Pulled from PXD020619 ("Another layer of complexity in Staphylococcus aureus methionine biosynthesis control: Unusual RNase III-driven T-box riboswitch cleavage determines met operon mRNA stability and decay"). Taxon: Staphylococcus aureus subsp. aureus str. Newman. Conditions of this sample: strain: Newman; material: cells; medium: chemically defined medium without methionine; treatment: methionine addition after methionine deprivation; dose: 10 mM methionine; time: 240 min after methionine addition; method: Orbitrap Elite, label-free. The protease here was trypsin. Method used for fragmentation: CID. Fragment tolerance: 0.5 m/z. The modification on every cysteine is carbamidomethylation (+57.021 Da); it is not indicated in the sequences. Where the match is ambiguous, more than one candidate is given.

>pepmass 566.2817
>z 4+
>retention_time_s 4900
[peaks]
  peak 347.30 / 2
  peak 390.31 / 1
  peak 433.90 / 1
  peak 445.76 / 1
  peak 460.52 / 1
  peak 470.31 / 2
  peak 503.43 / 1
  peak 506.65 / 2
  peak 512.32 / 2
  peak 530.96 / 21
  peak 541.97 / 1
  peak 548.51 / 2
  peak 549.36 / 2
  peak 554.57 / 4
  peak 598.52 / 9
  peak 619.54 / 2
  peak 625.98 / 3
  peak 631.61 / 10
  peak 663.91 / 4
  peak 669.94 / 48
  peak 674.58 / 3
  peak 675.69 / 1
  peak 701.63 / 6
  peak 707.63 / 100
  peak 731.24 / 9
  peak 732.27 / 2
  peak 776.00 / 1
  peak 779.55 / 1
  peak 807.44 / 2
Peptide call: AAIDVFEHEPATDSPLVAHDK
Confidence in the match: near certain, 99%
Modifications: none | Chemical formula: C100H152N26O34 | Calculated mass: 2261.0964 Da | Cleavages seen: 6 of 20 | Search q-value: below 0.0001 | Protein match: D-3-phosphoglycerate dehydrogenase (serA, A0A0H3KDB7) | Position in protein: 255-275 | Species: Staphylococcus aureus | Precursor neutral mass: 2261.098 Da
Labelled peaks: 598.52 (y16+++); 625.98 (y12++); 631.61 (y17+++); 669.94 (y18+++); 707.63 (y19+++); 731.24 (y20+++)